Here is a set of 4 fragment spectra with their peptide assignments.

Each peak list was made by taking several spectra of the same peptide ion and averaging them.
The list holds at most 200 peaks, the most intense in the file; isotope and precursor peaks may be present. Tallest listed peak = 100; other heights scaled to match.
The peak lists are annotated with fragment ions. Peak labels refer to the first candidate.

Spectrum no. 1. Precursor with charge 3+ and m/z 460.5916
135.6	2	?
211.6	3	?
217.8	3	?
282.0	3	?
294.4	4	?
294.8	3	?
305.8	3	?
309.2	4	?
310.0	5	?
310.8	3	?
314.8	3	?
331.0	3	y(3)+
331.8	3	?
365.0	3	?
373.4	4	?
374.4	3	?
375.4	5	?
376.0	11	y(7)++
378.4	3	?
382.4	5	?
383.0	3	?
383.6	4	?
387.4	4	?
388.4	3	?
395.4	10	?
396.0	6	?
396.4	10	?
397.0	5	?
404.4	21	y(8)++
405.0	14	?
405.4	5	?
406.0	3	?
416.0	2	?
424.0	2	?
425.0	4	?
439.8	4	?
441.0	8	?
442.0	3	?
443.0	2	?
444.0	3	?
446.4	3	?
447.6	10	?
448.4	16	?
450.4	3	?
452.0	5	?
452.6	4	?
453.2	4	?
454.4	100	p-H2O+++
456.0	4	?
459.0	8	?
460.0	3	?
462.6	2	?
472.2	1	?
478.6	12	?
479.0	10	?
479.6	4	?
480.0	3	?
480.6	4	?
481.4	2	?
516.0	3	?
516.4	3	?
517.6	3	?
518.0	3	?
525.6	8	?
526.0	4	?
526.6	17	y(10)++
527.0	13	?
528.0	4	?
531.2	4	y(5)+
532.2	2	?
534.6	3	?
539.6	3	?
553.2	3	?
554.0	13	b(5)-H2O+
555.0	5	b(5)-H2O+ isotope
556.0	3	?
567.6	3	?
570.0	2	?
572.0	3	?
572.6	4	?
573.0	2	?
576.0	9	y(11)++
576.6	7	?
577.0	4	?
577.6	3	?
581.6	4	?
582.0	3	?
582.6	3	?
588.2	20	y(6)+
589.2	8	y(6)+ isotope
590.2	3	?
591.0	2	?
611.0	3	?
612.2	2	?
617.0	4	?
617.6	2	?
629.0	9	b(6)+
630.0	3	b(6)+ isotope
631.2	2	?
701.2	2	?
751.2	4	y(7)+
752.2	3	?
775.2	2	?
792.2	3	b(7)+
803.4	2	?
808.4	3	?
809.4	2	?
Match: EVVMLGYGSLIAK
Certainty: 99%
Could also be: n/a

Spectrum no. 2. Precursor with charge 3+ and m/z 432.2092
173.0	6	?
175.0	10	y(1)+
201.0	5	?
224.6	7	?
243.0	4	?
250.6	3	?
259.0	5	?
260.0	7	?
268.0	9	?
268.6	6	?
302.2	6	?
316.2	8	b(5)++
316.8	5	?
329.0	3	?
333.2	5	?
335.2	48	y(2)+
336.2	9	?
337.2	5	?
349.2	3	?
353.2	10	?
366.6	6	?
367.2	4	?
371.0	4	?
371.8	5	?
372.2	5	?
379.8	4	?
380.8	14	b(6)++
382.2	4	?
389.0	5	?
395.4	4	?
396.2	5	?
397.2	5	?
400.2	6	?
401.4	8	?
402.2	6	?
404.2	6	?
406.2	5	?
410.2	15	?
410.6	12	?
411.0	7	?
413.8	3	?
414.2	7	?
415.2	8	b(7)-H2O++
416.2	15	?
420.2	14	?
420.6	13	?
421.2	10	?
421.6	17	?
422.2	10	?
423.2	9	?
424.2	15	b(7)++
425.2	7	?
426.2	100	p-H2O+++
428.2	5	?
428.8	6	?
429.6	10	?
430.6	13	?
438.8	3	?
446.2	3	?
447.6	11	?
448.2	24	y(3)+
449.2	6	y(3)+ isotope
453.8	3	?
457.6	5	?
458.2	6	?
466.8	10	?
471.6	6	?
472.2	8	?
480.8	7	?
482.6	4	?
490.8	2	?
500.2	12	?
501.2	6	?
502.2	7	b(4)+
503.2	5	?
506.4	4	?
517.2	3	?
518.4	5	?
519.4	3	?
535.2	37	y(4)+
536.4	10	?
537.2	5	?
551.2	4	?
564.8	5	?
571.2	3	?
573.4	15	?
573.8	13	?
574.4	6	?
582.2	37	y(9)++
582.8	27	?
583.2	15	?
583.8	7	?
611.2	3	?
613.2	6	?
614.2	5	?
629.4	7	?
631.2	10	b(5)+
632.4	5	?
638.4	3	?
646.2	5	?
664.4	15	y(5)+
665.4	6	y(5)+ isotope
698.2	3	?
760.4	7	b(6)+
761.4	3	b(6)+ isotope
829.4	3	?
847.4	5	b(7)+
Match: MKELEESIC(cam)R
Certainty: 99%
Could also be: n/a

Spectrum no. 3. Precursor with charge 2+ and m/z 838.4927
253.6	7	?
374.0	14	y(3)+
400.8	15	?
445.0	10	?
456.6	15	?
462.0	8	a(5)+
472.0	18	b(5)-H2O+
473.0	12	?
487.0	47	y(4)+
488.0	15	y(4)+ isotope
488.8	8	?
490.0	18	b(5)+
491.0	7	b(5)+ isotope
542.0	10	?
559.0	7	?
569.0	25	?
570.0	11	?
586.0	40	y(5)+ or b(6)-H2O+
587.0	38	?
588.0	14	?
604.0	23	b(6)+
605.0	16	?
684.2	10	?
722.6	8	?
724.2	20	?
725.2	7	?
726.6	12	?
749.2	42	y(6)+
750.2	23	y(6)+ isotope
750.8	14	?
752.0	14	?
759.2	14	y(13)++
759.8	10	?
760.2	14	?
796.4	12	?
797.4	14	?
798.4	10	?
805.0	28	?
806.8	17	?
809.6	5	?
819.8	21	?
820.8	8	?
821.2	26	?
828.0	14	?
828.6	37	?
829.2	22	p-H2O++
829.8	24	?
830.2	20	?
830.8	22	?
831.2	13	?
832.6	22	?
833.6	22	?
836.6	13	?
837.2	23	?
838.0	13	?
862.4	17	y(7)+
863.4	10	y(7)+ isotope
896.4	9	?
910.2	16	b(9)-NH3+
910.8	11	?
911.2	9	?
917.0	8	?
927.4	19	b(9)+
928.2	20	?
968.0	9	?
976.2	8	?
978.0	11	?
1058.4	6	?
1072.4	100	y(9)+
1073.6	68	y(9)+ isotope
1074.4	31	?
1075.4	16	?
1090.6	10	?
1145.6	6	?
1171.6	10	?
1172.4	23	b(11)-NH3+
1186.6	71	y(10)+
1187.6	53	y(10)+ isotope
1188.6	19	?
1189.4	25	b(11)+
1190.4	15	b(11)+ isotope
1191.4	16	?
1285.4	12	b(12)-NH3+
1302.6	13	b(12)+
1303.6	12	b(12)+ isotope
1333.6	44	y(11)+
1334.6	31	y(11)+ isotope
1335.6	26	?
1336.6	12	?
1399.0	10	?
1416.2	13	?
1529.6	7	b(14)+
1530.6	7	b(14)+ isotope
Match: ASALFNPIIYVLLNK
Certainty: 99%
Could also be: n/a

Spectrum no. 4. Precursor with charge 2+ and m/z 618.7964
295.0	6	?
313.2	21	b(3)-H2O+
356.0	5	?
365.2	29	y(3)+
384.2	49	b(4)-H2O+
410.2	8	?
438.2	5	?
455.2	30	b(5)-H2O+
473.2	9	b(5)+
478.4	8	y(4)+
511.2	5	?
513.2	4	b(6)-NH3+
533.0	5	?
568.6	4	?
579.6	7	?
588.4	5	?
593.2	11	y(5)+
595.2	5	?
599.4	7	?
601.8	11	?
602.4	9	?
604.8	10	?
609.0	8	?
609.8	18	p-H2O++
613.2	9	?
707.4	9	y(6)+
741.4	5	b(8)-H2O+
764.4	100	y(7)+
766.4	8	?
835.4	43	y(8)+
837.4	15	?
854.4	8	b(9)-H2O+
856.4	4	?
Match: ESNAAGNDIFAK
Certainty: 99%
Could also be: n/a

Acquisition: In terms of species, the sample is from Danio rerio. Dissociation method: CID. Expect fragment mass errors of up to 0.5 m/z.